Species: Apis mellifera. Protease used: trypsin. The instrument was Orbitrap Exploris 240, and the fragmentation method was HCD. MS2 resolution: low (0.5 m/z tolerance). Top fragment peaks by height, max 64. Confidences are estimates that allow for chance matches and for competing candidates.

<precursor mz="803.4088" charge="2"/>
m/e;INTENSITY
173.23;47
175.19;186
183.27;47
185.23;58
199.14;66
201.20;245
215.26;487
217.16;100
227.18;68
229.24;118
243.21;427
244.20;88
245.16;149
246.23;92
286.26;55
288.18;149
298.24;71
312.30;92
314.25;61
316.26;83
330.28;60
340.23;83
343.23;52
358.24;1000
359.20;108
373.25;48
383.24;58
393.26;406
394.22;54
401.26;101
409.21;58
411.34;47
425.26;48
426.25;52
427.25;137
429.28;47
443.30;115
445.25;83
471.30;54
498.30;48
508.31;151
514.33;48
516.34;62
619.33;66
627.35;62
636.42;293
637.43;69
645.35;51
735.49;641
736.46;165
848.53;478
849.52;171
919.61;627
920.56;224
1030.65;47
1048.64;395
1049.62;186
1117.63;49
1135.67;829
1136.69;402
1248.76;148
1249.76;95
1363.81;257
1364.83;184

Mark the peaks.
y1	175.19
y2	246.23
y3	393.26
y4	508.31
y5	636.42
y6	735.49
y7	848.53
y8	919.61
y9	1048.64
y10	1135.67
y11	1248.76
y12	1363.81
b2	243.21
b3	358.24
b4	471.30
y2-17	229.24
y5-17	619.33
y9-18	1030.65
y10-18	1117.63
b3-18	340.23
a2	215.26
a3	330.28
a4	443.30
b3 M+1	359.20
y3 M+1	394.22
y5 M+1	637.43
y6 M+1	736.46
y7 M+1	849.52
y8 M+1	920.56
y9 M+1	1049.62
y10 M+1	1136.69
y11 M+1	1249.76
y12 M+1	1364.83

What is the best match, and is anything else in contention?
LEDLSEAIVQDFAR
Match confidence: high, 99%
Next best: -

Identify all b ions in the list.
b2, b3 and b4.

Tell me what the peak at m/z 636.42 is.
The peak at m/z 636.42 is y5: the last 5 residues (QDFAR), charge 1+.